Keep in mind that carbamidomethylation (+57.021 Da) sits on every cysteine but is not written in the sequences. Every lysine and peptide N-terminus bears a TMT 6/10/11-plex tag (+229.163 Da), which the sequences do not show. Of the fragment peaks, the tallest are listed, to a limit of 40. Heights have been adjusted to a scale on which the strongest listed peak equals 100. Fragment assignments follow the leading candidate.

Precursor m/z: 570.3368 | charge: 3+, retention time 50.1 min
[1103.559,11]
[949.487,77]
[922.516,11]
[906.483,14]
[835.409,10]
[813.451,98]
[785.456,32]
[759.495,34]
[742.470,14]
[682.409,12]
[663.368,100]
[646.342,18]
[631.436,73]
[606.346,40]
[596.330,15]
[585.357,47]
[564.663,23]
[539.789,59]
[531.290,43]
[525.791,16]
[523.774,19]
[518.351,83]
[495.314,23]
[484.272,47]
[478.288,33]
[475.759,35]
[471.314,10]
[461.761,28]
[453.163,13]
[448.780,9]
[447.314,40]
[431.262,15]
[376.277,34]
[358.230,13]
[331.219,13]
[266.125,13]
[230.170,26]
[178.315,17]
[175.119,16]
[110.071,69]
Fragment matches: 376.277 y1+ +K | 447.314 y2+ +A | 518.351 y3+ +A | 631.436 y4+ +L | 759.495 y5+ +Q | 448.780 y6++ +H | 358.230 b1+ +Q | 471.314 b2+ +I | 585.357 b4+ +GG | 682.409 b5+ +P | 813.451 b6+ +M | 475.759 b7++ +H | 539.789 b8++ +Q | 596.330 b9++ +L | 742.470 y5-NH3+ | 785.456 a6+ | 564.663 precursor-NH3+++ | 266.125 int. HQ | 110.071 imm H | 230.170 cleaved tag
Call: QIGGPMHQLAAK
Confidence: 99%
PTMs: only the fixed ones; Chemical formula: C70[13C]8H131N19[15N]2O19S; Calculated monoisotopic mass: 1707.9860 Da; Precursor mass error: +1.5 ppm; Cleavages seen: 10 of 11; Order not shown by the fragments: none

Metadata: Taxon: Arabidopsis thaliana. The sample: strain: Col-4; material: seedlings; genotype: wild type; medium: half-strength Murashige and Skoog, 1% sucrose, agar; fraction: 5. Protein cleavage by trypsin. Tandem mass spectra were obtained on Orbitrap Fusion Lumos by means of HCD fragmentation.